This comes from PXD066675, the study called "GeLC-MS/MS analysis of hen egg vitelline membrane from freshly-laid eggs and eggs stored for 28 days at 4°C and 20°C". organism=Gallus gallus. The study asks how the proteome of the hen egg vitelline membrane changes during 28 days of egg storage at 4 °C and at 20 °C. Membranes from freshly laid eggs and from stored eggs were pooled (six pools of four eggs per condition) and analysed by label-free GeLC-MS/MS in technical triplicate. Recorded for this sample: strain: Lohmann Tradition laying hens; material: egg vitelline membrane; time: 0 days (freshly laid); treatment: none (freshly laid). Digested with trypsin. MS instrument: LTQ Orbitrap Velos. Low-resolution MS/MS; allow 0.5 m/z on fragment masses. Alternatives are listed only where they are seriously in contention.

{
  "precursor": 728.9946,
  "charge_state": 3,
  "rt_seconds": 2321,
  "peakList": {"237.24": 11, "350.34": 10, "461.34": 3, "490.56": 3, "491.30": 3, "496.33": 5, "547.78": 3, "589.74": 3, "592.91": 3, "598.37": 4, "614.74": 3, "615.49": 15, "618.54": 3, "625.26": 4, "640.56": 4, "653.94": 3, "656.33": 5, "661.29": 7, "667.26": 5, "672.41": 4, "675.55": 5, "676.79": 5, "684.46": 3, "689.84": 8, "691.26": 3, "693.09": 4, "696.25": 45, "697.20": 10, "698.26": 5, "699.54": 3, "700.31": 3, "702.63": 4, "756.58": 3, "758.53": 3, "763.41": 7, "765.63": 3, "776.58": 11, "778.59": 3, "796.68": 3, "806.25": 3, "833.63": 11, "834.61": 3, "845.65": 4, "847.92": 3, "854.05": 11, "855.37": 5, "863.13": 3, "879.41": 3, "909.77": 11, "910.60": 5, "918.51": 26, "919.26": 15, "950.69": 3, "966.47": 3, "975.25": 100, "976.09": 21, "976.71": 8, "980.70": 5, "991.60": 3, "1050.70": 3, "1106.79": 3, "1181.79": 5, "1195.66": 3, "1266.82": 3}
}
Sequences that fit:
1. VHIENYYC[Carbamidomethyl]DSKDGLSC[Carbamidomethyl]PK [99%]
Modified residues: carbamidomethylation on C8 and carbamidomethylation on C16 | Chemical formula: C93H141N25O32S2 | Mass error: +0.2 ppm | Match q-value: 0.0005 | Protein: Mucin-5AC (A0A8V1A049) | Taxon: Gallus gallus | Neutral mass: 2183.962 Da | Residues the ladder does not order: N5-Y6, S10-K11, G13-L14, S15-K18
Marked peaks: y16++ = 975.25; y17+++ = 696.25; y15++ = 918.51; y14++ = 854.05; y15-H2O++ or y15-NH3++ = 909.77; b2 = 237.24; y7 = 776.58; b3 = 350.34; y6 = 661.29; y9++ = 496.33; b6 = 756.58; y9 = 991.60; y10 = 1106.79; y4 = 491.30; b14++ = 847.92; y7-H2O = 758.53; y11 = 1266.82; b4-H2O = 461.34